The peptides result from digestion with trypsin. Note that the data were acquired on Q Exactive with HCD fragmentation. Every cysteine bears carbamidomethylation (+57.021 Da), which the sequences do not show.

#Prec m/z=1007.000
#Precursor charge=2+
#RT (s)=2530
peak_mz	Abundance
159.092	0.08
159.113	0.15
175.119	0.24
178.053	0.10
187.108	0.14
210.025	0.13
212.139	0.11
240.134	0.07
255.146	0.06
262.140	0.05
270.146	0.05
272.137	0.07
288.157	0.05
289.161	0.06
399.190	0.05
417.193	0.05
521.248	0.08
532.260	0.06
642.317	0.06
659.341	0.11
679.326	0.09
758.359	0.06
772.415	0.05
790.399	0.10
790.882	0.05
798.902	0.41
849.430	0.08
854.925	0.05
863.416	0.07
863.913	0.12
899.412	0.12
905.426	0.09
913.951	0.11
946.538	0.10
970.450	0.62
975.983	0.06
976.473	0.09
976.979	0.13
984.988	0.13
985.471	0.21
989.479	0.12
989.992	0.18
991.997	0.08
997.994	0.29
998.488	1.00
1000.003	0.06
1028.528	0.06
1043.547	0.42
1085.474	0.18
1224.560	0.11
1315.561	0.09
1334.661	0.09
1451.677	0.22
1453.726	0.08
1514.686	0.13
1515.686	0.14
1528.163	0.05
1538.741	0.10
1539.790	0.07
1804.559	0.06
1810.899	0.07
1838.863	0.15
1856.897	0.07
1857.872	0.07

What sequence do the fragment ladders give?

A neutral mass of 2011.985 Da follows from the precursor at m/z 1007.000 with charge 2+.

y-ion series, C-terminus onward, starting at 19.018 (water plus a proton):
y1 175.119: +156.101 = R
y2 289.161: +114.042 = N
y4 532.260: +243.099 = a gap that may be D + Q, or E + N, or G + W (this step gives no order)
y5 679.326: +147.066 = F
y7 899.412: +220.086 = a gap that may be G + Y (this step gives no order)
y8 970.450: +71.038 = A
y9 1085.474: +115.024 = D
Subtract the last y ion from the whole peptide (MH+): 927.52 = a stretch of undetermined residues

In the b series, reading runs from the N-terminus and begins at a proton (1.007):
b2 187.108: +186.101 = a gap that may be S + V (this step gives no order)
b3 288.157: +101.049 = T
b4 417.193: +129.036 = E
b6 659.341: +242.148 = a gap that may be K + N (this step gives no order)
b7 772.415: +113.074 = L/I
b9 1043.547: +271.132 = a gap that may be D + R (this step gives no order)
b 1334.661: +291.114 = a gap that may be Q + Y (this step gives no order)
b 1538.741: +204.080 = a gap that may be F + G (this step gives no order)
b 1838.863: +300.122 = a gap that may be H + Y, or N + W (this step gives no order)
From: last b ion; to: whole peptide (MH+ - H2O); difference: 156.12 = R

From b 772.415, y 1085.474 and the neutral mass: 156.11 = R
From b 1538.741, y 532.260 and the neutral mass: 57.00 = G
From b 1538.741, y 289.161 and the neutral mass: 186.10 = W

Putting the steps together: <186.101>TE<242.148>LRDA<220.086>FGWNR. This is not a full sequence. Mass does not tell L from I, so L stands for either.

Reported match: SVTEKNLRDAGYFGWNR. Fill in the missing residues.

- SV: calculated 186.100, observed 186.101
- KN: calculated 242.138, observed 242.148
- GY: calculated 220.085, observed 220.086
Its calculated mass is 2011.986 Da, and the precursor gives 2011.985.

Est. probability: 99%
Assigned peaks:
ion	m/z
y1	175.12
y2	289.16
y4	532.26
y5	679.33
y7	899.41
y8	970.45
y9	1085.47
y13^2+	798.90
y14^2+	863.42
y15^2+	913.95
b2	187.11
b3	288.16
b4	417.19
b6	659.34
b7	772.42
b9	1043.55
b12	1334.66
b14	1538.74
b16	1838.86
y2-NH3	272.14
y10-NH3	1224.56
y12-NH3	1451.68
y13-NH3^2+	790.40
y14-NH3^2+	854.93
y15-NH3^2+	905.43
b3-H2O	270.15
b4-H2O	399.19
b6-NH3	642.32
a2	159.11
p-H2O^2+	997.99
p-NH3^2+	998.49
immonium W	159.09
y14^2+ iso1	863.91